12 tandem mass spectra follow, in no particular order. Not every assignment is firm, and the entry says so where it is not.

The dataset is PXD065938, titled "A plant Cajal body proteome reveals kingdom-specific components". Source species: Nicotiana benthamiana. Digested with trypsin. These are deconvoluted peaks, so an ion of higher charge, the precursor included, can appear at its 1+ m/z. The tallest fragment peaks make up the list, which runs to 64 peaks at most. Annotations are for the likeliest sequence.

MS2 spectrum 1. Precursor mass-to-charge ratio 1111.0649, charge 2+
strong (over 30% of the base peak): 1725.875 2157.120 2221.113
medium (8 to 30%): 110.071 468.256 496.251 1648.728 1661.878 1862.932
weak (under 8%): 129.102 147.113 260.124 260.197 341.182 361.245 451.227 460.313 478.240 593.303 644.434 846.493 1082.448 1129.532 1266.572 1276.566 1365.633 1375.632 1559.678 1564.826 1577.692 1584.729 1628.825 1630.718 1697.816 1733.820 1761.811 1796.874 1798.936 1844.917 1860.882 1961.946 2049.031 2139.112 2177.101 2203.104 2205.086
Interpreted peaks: y1 at 147.113; y2 at 260.197; y3 at 361.245; y4 at 460.313; y6 at 644.434; y8 at 846.493; y14 at 1628.825; y15 at 1725.875; y16 at 1862.932; y18 at 2049.031; b3 at 260.124; b5 at 496.251; b6 at 593.303; b10 at 1129.532; b11 at 1276.566; b12 at 1375.632; b14 at 1577.692; b15 at 1648.728; b16 at 1761.811; b17 at 1860.882; b18 at 1961.946; y1-18 at 129.102; y14-64 at 1564.826; y15-64 at 1661.878; y16-64 at 1798.936; y16-18 at 1844.917; b4-18 at 341.182; b5-18 at 478.240; b14-18 at 1559.678; b15-64 at 1584.729; b15-18 at 1630.718; b16-64 at 1697.816; b17-64 at 1796.874; a5 at 468.256; a16 at 1733.820; p at 2221.113; imm H at 110.071
Proposed peptide: TASVHPPYFEM(ox)VSDAIVTLK
Confidence in the match: moderate, 75%

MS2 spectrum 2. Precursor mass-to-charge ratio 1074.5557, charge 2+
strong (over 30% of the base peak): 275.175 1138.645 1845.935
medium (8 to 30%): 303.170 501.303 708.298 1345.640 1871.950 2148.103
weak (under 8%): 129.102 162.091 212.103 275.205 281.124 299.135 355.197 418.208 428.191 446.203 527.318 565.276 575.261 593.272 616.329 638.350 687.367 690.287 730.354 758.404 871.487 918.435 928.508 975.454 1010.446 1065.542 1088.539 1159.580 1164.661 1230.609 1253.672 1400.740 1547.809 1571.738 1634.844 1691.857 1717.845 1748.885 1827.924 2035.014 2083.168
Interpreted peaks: y2 at 275.205; y4 at 501.303; y5 at 616.329; y6 at 687.367; y7 at 758.404; y8 at 871.487; y9 at 928.508; y11 at 1138.645; y12 at 1253.672; y13 at 1400.740; y14 at 1547.809; y15 at 1634.844; y16 at 1691.857; y17 at 1748.885; y18 at 1845.935; b2 at 303.170; y1-18 at 129.102; y18-18 at 1827.924; b7-18 at 730.354; a2 at 275.175; p-18^2 at 1065.542; p at 2148.103; int PGG at 212.103; int PGGS at 299.135; int PEK at 355.197; int PGGSF at 446.203; int PGGSFF at 593.272
Proposed peptide: (+26)-LYPGGSFFDPLGLAADPEKK
Confidence in the match: moderate, 65%

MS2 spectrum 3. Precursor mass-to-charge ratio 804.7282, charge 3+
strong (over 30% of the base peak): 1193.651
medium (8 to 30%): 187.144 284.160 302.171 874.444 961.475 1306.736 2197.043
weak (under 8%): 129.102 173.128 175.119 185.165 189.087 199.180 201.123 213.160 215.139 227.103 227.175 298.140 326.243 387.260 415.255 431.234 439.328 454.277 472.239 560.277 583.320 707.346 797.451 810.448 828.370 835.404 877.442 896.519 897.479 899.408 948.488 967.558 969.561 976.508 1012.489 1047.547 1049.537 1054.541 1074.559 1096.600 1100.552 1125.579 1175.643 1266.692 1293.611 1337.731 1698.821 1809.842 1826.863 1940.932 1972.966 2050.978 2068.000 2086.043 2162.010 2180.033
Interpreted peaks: y1 at 175.119; y3 at 431.234; y4 at 560.277; y5 at 707.346; y6 at 835.404; y7 at 948.488; y8 at 1049.537; y10 at 1293.611; y15 at 1940.932; b2 at 215.139; b4 at 472.239; y14-18 at 1809.842; y16-18 at 2050.978; y17-18 at 2180.033; a2 at 187.144
Proposed peptide: TLEQLENYKN(deam)ETIQFEQQR
Confidence in the match: moderate, 80%
Alternative assignments: TLEQLEN(deam)YKNETIQFEQQR - very low, 5%

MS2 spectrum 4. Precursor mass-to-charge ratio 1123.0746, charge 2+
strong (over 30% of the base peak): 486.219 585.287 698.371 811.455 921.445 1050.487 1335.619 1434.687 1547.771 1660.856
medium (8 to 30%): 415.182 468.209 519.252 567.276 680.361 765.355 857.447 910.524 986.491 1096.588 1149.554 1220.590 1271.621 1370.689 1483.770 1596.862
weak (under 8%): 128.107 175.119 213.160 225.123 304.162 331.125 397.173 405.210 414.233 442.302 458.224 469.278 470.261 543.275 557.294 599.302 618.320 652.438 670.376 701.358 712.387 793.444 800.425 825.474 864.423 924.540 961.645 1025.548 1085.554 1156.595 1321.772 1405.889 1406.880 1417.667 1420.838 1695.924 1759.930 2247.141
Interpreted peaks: y1 at 175.119; y2 at 304.162; y3 at 405.210; y4 at 519.252; y5 at 618.320; y6 at 765.355; y7 at 864.423; y8 at 921.445; y9 at 1050.487; y10 at 1149.554; y11 at 1220.590; y12 at 1335.619; y13 at 1434.687; y14 at 1547.771; y15 at 1660.856; y16 at 1759.930; b4 at 415.182; b5 at 486.219; b6 at 585.287; b7 at 698.371; b8 at 811.455; b9 at 910.524; b10 at 1025.548; b11 at 1096.588; y6-64 at 701.358; y7-64 at 800.425; y8-64 at 857.447; y9-64 at 986.491; y10-64 at 1085.554; y11-64 at 1156.595; y12-64 at 1271.621; y13-64 at 1370.689; y13-17 at 1417.667; y14-64 at 1483.770; y15-64 at 1596.862; y16-64 at 1695.924; b2-18 at 225.123; b4-18 at 397.173; b5-18 at 468.209; b6-18 at 567.276; b7-18 at 680.361; b8-18 at 793.444; a1 at 128.107; a5 at 458.224; a6 at 557.294; a7 at 670.376; int VL at 213.160; int SDGA at 331.125
Proposed peptide: (ac)-LSDGAVLIVDAVEGVM(ox)VNTER
Confidence in the match: moderate, 80%

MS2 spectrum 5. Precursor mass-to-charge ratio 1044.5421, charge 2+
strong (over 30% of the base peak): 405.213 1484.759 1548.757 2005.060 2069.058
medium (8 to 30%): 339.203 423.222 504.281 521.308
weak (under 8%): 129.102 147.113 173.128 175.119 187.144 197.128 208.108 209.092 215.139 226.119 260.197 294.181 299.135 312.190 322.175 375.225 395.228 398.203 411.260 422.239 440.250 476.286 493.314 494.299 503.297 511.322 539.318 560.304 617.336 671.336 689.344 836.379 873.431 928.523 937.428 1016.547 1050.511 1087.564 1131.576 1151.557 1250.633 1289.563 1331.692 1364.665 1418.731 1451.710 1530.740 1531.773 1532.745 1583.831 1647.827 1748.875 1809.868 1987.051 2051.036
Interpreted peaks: y1 at 147.113; y2 at 260.197; y3 at 375.225; y5 at 560.304; y6 at 689.344; y7 at 836.379; y8 at 937.428; y9 at 1050.511; y10 at 1151.557; y11 at 1250.633; y12 at 1364.665; y13 at 1451.710; y14 at 1548.757; y15 at 1647.827; y16 at 1748.875; b2 at 226.119; b3 at 339.203; b4 at 440.250; b5 at 539.318; y1-18 at 129.102; y6-18 at 671.336; y8-64 at 873.431; y10-64 at 1087.564; y14-64 at 1484.759; y14-18 at 1530.740; y15-64 at 1583.831; b2-18 at 208.108; b2-17 at 209.092; b3-17 at 322.175; b4-18 at 422.239; b4-17 at 423.222; b5-18 at 521.308; b17-18 at 1809.868; a5 at 511.322; int IT-28 at 187.144; int VP at 197.128; int IT at 215.139; int PIT-18 at 294.181; int PSN at 299.135; int PIT at 312.190; int VPSN at 398.203; int PITV at 411.260
Proposed peptide: QPITVPSNVTLTM(ox)EGQDLK picked at isotope +1
Confidence in the match: very high, 99%
Modifications: oxidation on M13
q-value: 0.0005
Order taken from the database: Q1-P2, G15-Q16

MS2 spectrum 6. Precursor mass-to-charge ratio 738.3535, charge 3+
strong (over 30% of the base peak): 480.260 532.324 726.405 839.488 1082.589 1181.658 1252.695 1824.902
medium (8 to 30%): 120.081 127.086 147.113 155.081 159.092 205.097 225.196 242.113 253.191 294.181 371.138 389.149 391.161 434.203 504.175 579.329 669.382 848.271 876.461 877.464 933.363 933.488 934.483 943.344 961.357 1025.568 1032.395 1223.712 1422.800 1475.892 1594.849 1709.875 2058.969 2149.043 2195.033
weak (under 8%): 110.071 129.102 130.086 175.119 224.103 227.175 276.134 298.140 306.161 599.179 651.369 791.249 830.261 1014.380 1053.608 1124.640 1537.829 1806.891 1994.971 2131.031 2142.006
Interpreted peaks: no ion series assigned
Proposed peptide: no reliable match

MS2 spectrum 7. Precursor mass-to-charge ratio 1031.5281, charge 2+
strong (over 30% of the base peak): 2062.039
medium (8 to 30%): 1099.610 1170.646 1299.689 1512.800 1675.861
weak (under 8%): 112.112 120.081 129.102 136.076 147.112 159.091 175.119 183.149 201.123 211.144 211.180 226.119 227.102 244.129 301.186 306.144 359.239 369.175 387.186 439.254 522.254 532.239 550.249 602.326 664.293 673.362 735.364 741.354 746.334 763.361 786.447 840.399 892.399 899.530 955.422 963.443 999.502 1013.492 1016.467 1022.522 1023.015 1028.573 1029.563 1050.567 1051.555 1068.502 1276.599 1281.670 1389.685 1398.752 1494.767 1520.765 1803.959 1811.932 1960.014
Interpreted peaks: y1 at 175.119; y3 at 359.239; y5 at 602.326; y6 at 673.362; y7 at 786.447; y8 at 899.530; y9 at 1028.573; y10 at 1099.610; y11 at 1170.646; y12 at 1299.689; y13 at 1398.752; y14 at 1512.800; y15 at 1675.861; y16 at 1803.959; b3 at 387.186; b4 at 550.249; b5 at 664.293; b6 at 763.361; b7 at 892.399; b8 at 963.443; b11 at 1276.599; b12 at 1389.685; y12-18 at 1281.670; b3-18 at 369.175; b4-18 at 532.239; b6-17 at 746.334; b9-18 at 1016.467; a4 at 522.254; a6 at 735.364; p-18^2 at 1022.522; p-17^2 at 1023.015; p at 2062.039; imm Y at 136.076
Proposed peptide: (fo)-TEKYNVEAAEILANEALR
Confidence in the match: moderate, 65%
Alternative assignments: T(fo)EKYNVEAAEILANEALR - very low, 15%; TEK(fo)YNVEAAEILANEALR - very low, 5%

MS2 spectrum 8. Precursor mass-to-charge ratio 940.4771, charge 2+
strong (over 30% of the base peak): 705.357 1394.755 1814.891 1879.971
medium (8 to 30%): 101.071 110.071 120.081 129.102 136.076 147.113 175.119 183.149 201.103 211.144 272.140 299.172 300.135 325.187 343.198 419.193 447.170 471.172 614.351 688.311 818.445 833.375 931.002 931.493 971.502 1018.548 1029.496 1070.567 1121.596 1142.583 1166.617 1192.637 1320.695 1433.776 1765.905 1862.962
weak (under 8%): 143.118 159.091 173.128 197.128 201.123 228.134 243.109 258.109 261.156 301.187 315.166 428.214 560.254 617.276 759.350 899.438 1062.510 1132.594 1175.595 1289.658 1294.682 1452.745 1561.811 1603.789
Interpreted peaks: y1 at 147.113; y2 at 261.156; y6 at 705.357; y7 at 818.445; y10 at 1121.596; y11 at 1192.637; y13 at 1320.695; y14 at 1433.776; b2 at 300.135; b3 at 447.170; b4 at 560.254; b5 at 617.276; b6 at 688.311; b7 at 759.350; b10 at 1062.510; b11 at 1175.595; y1-18 at 129.102; b9-64 at 899.438; a1 at 201.103; a2 at 272.140; imm F at 120.081; imm W at 159.091
Proposed peptide: (ac)-WAM(ox)LGAAGFVIPEAFNK
Confidence in the match: high, 85%
Modifications: acetylation on the N-terminus and oxidation on M3
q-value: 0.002
Order taken from the database: W1-A2, G8-V10, P12-F15

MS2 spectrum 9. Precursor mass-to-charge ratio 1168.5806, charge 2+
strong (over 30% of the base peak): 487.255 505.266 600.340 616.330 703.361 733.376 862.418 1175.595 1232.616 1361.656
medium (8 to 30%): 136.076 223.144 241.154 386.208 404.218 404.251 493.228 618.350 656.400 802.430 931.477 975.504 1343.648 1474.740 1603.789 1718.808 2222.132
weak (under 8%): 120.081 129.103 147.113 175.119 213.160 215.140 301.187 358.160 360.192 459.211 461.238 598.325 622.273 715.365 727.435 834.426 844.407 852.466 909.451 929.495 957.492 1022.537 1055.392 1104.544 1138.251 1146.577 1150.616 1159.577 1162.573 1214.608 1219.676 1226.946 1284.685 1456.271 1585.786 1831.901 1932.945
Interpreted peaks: y1 at 147.113; y4 at 404.251; y6 at 616.330; y7 at 703.361; y8 at 802.430; y9 at 931.477; y11 at 1175.595; y12 at 1232.616; y13 at 1361.656; y14 at 1474.740; y15 at 1603.789; y16 at 1718.808; y17 at 1831.901; b2 at 241.154; b3 at 404.218; b4 at 505.266; b5 at 618.350; b6 at 733.376; b7 at 862.418; b8 at 975.504; b9 at 1104.544; y1-18 at 129.103; y6-18 at 598.325; y12-18 at 1214.608; y13-18 at 1343.648; y15-18 at 1585.786; b2-18 at 223.144; b3-18 at 386.208; b4-18 at 487.255; b5-18 at 600.340; b6-18 at 715.365; b7-18 at 844.407; b8-18 at 957.492; a2 at 213.160; a7 at 834.426; p-18^2 at 1159.577; int TL at 215.140; int LDE at 358.160; int TLDE at 459.211; int YTLD at 493.228; imm F at 120.081; imm Y at 136.076
Proposed peptide: (+26)-LTYTLDEIEGPFEVSPDGTVK
Confidence in the match: high, 85%
Modifications: an acetaldehyde adduct on the N-terminus
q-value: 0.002
Order taken from the database: L1-T2, P11-F12, P16-D17, G18-V20

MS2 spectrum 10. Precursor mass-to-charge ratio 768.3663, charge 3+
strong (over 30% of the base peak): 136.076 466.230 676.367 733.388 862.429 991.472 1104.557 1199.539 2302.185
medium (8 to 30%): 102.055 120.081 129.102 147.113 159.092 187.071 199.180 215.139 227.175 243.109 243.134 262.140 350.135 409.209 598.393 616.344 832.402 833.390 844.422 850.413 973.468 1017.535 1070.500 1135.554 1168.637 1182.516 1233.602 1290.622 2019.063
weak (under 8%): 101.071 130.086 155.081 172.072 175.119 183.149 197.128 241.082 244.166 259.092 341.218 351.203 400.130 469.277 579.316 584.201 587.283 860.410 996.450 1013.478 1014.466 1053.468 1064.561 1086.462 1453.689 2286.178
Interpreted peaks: y1 at 147.113; y2 at 262.140; y3 at 409.209; y4 at 466.230; y5 at 579.316; y6 at 676.367; y7 at 733.388; y8 at 862.429; y9 at 991.472; y10 at 1104.557; y11 at 1233.602; y12 at 1290.622; y13 at 1453.689; b2 at 227.175; b3 at 341.218; b4 at 469.277; b5 at 616.344; b7 at 850.413; b8 at 1013.478; b9 at 1070.500; b10 at 1199.539; y1-18 at 129.102; y1-17 at 130.086; y8-18 at 844.422; y9-18 at 973.468; b7-18 at 832.402; b7-17 at 833.390; b8-17 at 996.450; b9-17 at 1053.468; b10-17 at 1182.516; a2 at 199.180; int GP at 155.081; int GE at 187.071; int EI-28 at 215.139; int EE-18 at 241.082; int NQ at 243.109; int EI at 243.134; int EE at 259.092; int YGE at 350.135; imm Q at 101.071; imm E at 102.055; imm F at 120.081; imm Y at 136.076
Proposed peptide: LLNQFSM(ox)YGEIEEGPLGFDK
Confidence in the match: moderate, 75%

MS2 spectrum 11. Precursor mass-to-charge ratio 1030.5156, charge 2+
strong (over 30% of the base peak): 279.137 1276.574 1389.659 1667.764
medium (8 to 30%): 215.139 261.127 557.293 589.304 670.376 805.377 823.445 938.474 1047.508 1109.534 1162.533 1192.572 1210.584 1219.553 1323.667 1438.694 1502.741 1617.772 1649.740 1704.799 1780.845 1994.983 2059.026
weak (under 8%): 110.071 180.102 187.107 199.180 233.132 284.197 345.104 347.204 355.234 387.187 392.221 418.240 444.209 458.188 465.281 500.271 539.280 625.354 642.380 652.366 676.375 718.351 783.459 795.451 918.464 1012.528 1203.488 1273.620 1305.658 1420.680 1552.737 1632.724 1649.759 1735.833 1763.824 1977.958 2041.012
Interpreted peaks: y3 at 347.204; y4 at 418.240; y6 at 589.304; y7 at 718.351; y8 at 805.377; y9 at 918.464; y10 at 1047.508; y11 at 1162.533; y12 at 1219.553; y13 at 1276.574; y14 at 1389.659; y15 at 1502.741; y16 at 1617.772; y17 at 1704.799; b3 at 284.197; b4 at 355.234; b6 at 557.293; b7 at 670.376; b8 at 783.459; b11 at 1012.528; b6-18 at 539.280; b7-18 at 652.366; b14-18 at 1323.667; a7 at 642.380; p at 2059.026; int IASD at 387.187
Proposed peptide: IGIASDLLGGDELSEGNAATR picked at isotope +1
Confidence in the match: very high, 99%
Modifications: none
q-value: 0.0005
Order taken from the database: I1-I3, G16-N17, A19-R21

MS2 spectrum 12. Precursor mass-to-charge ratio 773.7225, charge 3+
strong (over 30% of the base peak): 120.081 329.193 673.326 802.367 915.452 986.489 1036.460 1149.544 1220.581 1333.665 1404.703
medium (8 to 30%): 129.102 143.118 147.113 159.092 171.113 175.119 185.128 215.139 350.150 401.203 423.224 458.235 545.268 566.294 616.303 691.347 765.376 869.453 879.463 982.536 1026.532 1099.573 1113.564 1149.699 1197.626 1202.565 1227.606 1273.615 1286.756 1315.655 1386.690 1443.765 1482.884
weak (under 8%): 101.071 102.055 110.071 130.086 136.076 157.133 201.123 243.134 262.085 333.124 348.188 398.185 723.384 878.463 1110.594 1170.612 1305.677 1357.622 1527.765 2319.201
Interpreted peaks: no ion series assigned
Proposed peptide: unknown